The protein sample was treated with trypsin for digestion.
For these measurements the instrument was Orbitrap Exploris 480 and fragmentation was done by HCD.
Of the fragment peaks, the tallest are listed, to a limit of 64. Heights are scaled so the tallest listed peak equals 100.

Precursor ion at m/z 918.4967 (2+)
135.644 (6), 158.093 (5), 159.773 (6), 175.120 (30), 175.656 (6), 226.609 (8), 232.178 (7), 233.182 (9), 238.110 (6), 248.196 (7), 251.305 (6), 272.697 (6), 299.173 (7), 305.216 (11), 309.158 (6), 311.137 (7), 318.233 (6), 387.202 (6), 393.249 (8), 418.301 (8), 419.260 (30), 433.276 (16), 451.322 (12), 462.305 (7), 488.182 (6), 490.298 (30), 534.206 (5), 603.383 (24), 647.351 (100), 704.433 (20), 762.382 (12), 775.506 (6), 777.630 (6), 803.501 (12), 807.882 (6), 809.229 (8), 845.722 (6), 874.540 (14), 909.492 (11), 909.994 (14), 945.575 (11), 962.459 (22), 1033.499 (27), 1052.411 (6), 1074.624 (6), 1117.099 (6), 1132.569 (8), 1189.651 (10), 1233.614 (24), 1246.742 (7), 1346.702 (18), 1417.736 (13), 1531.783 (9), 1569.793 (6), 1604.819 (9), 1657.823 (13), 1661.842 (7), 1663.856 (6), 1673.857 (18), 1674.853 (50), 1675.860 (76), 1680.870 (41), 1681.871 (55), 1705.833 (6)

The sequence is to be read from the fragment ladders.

From precursor m/z 918.4967 and charge 2+, the neutral mass comes to 1834.979 Da.

For the y series, read from the C-terminus and start from water plus a proton (19.018):
y1 175.120: +156.102 = R
y 647.351: +472.231 = residues not identified by this step
y 762.382: +115.031 = D
y 962.459: +200.077 = a gap, perhaps A + E, or C + P
y 1033.499: +71.040 = A
y 1132.569: +99.070 = V
y 1233.614: +101.045 = T
y 1346.702: +113.088 = L/I
y 1417.736: +71.034 = A
End of the y ladder to MH+: 418.25 = N with the terminal +304.21

The b ions, taken from the N-terminus, build up from a proton (1.007):
b1 419.260: +418.253 = N with the terminal +304.21
b2 490.298: +71.038 = A
b3 603.383: +113.085 = L/I
b4 704.433: +101.050 = T
b5 803.501: +99.068 = V
b6 874.540: +71.039 = A
b7 945.575: +71.035 = A
b8 1074.624: +129.049 = E
b9 1189.651: +115.027 = D

That gives [TMTpro]-NALTVAAED(472.231 Da)R; these steps do not settle the rest. L = Leu or Ile.

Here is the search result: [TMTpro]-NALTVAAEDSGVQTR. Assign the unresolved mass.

SGVQT weighs 472.228, for the gap of 472.231.
The peptide's calculated mass is 1834.971 Da.

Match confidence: 0.99
Identified fragments: 647.351 = y6 | 490.298 = b2 | 419.260 = b1 | 175.120 = y1 | 1033.499 = y10 | 1233.614 = y12 | 603.383 = b3 | 962.459 = y9 | 704.433 = b4 | 1346.702 = y13 | 874.540 = b6 | 909.994 = parent-NH3^2 | 1417.736 = y14 | 762.382 = y7 | 803.501 = b5 | 909.492 = parent-H2O^2 | 305.216 = intact tag | 945.575 = b7 | 1189.651 = b9 | 1132.569 = y11 | 462.305 = a2 | 1074.624 = b8 | 775.506 = a5 | 387.202 = y3-NH3 | 158.093 = y1-NH3